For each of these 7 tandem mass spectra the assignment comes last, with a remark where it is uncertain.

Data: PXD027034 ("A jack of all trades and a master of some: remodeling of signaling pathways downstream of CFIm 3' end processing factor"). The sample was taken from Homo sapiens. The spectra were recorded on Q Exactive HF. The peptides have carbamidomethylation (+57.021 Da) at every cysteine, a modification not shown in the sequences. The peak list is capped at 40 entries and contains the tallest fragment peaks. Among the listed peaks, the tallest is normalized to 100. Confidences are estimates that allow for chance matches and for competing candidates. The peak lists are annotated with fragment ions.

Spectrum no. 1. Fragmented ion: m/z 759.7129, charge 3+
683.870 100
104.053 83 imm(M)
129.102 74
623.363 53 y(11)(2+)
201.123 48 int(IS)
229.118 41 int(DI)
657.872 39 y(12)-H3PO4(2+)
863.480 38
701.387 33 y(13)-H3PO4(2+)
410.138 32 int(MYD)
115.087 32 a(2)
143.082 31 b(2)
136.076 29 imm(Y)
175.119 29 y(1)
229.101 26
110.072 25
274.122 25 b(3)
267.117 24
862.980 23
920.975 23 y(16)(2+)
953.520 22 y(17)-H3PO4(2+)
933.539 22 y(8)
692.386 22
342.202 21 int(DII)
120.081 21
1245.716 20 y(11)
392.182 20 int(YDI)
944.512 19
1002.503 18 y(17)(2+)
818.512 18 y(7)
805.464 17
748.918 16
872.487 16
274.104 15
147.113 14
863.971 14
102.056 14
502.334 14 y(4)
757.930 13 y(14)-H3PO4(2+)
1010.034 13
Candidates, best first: {"AAMYDIISS(+79.97)PSKDSTKLTLR": 0.95}
Elemental formula: C95H162N25O35PS
Theoretical neutral mass: 2276.1124 Da
Cleavages seen: 8 of 19
Protein match: Nipped-B-like protein (NIPBL, Q6KC79)

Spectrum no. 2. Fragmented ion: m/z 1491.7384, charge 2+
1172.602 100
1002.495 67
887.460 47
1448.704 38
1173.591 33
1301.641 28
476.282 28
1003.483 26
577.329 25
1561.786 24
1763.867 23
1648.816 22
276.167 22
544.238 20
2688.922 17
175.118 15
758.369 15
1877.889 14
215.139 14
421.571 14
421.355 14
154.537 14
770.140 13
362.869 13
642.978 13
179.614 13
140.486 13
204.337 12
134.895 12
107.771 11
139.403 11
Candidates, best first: unknown

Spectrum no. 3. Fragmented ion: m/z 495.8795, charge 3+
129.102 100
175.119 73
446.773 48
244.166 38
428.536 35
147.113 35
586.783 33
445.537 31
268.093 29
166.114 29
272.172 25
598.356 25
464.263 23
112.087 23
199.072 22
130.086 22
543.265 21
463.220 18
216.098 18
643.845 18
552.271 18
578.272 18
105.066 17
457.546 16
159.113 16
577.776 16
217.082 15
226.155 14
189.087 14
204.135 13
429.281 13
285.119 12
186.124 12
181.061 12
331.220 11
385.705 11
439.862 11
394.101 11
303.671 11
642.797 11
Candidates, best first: unknown

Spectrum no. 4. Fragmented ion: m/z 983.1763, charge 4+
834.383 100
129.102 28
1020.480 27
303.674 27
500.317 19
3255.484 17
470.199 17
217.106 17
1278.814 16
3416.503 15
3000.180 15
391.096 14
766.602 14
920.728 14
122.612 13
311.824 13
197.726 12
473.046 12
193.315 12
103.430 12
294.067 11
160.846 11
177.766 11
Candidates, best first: unknown

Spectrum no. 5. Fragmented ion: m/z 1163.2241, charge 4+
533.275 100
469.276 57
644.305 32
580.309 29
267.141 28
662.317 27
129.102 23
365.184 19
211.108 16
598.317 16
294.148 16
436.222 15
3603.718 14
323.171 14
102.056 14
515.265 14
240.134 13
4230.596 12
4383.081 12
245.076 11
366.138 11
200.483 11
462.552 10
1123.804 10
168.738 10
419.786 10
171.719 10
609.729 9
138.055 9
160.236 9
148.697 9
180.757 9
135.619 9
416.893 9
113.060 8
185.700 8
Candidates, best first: no reliable match

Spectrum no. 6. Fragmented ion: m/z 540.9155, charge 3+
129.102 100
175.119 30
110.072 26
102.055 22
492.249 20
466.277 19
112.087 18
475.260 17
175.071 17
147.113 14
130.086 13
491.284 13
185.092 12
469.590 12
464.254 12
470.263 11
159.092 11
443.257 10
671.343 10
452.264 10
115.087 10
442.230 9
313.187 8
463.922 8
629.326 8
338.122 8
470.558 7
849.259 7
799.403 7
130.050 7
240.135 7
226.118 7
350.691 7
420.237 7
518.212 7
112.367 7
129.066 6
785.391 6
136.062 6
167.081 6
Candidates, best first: unassigned

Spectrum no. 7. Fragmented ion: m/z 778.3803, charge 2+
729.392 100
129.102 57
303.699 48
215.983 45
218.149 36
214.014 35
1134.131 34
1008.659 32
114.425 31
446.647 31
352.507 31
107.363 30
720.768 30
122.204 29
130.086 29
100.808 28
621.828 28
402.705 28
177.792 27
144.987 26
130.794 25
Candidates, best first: unidentified